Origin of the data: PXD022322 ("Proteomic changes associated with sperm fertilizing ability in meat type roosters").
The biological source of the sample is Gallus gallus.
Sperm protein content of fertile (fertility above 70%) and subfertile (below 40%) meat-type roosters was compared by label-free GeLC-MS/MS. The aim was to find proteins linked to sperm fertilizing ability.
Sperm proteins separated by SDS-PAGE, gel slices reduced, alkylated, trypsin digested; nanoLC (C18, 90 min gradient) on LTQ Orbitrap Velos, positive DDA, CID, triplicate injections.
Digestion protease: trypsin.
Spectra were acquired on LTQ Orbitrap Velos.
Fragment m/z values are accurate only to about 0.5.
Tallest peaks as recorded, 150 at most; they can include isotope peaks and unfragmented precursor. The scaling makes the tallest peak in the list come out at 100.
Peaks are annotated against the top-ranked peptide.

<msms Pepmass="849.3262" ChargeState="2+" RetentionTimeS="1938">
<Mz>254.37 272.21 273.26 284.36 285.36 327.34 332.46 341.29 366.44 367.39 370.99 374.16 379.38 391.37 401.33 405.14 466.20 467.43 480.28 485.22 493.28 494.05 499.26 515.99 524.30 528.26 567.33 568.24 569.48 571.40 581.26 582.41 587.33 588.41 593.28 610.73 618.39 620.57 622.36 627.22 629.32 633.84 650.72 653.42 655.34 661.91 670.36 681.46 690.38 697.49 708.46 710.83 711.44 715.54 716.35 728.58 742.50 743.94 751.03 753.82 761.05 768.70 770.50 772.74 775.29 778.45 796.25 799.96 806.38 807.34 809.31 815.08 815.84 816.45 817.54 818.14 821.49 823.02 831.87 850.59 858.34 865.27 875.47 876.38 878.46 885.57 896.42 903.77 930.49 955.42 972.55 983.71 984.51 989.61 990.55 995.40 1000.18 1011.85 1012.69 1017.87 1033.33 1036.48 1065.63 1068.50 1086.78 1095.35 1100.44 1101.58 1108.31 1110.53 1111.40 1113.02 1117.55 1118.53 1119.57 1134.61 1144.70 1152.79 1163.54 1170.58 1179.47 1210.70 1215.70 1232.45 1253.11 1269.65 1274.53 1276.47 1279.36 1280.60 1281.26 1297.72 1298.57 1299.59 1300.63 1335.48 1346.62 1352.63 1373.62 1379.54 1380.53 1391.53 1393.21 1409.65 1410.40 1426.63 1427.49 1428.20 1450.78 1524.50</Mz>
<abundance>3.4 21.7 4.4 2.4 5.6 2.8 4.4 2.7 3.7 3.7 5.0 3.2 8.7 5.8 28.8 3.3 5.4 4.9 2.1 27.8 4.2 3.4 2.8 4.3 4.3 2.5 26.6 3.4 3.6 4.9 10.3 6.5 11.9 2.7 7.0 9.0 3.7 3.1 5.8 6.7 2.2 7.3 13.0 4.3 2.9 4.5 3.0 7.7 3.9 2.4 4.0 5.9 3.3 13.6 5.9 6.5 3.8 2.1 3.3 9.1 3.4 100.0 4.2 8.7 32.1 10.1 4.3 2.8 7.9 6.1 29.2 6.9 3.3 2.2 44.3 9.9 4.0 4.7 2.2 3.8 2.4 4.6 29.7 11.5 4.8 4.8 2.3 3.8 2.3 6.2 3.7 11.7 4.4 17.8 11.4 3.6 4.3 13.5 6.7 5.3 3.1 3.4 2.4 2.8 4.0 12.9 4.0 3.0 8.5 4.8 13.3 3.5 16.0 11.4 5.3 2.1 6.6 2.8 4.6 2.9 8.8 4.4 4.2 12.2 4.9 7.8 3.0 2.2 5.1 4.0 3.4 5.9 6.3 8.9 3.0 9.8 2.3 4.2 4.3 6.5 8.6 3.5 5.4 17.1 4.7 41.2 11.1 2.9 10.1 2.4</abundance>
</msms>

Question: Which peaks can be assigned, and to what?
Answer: y2 272.21, y3 401.33, b4 466.20, b5 581.26, y4 587.33, y4 M+1 588.41, y5 715.54, y5 M+1 716.35, y6 875.47, y6 M+1 876.38, y7 989.61, y7 M+1 990.55, b9 1111.40, y8 1117.55, y8 M+1 1118.53, y9 1232.45, y10 1379.54, b11 1426.63, b11 M+1 1427.49, y11 1450.78

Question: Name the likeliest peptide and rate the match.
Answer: SC[Carbamidomethyl]AM[Oxidation]DQNC[Carbamidomethyl]QWEPR, probability 0.99

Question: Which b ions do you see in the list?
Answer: b4, b5, b9 and b11.